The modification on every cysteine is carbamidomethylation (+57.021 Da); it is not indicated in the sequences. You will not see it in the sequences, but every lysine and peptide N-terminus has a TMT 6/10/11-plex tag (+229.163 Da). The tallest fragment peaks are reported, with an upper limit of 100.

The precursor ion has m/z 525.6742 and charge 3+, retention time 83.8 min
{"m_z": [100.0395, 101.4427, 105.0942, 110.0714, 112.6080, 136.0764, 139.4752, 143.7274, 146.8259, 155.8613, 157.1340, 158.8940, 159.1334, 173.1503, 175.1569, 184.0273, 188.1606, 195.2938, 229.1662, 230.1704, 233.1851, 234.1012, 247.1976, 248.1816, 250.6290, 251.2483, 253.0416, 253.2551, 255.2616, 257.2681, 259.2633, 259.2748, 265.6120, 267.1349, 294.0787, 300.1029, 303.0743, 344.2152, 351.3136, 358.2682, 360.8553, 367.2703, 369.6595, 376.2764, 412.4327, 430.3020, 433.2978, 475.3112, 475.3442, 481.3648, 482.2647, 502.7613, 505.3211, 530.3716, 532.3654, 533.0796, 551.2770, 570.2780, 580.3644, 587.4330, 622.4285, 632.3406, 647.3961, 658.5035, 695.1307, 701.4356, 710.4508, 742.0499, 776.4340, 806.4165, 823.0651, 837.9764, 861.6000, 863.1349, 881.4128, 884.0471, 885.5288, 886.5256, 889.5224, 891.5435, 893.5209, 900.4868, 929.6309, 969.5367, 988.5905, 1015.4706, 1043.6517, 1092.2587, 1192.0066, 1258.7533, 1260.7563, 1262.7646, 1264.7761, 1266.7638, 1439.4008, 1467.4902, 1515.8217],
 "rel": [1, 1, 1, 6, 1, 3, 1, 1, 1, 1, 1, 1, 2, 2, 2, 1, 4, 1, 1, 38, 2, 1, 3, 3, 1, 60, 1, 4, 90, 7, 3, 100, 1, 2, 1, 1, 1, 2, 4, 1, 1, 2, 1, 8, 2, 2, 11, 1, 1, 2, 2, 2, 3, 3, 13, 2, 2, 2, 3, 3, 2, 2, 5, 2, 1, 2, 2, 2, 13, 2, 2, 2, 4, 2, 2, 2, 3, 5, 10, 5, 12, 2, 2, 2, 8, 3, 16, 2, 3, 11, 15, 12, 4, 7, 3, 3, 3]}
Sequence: KVIEDVGK
Certainty: 90%
PTMs: only the fixed ones
Theoretical neutral mass: 1574.0012 Da
Precursor error: -0.3 ppm
Bond coverage: 7 of 7
Measured neutral mass: 1574.001 Da
Order not shown by the fragments: none
Interpreted peaks:
230.1704 cleaved tag
358.2682 y(1)-H2O
376.2764 y(1)
433.2978 y(2)
532.3654 y(3)
587.4330 b(1)
647.3961 y(4)
658.5035 a(2)
776.4340 y(5)
889.5224 y(6)
988.5905 y(7)
1043.6517 b(5)

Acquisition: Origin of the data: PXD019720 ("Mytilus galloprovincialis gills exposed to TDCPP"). Origin (species): Mytilus galloprovincialis. Sample conditions: run type: fraction series; material: gills; mixed conditions: control, solvent control (acetone) and TDCPP 10 µg/L at 7 and 28 days; extract: high pH reversed-phase peptide fraction; fraction: fraction 5. enzyme=trypsin. Analysis was carried out on LTQ Orbitrap Elite.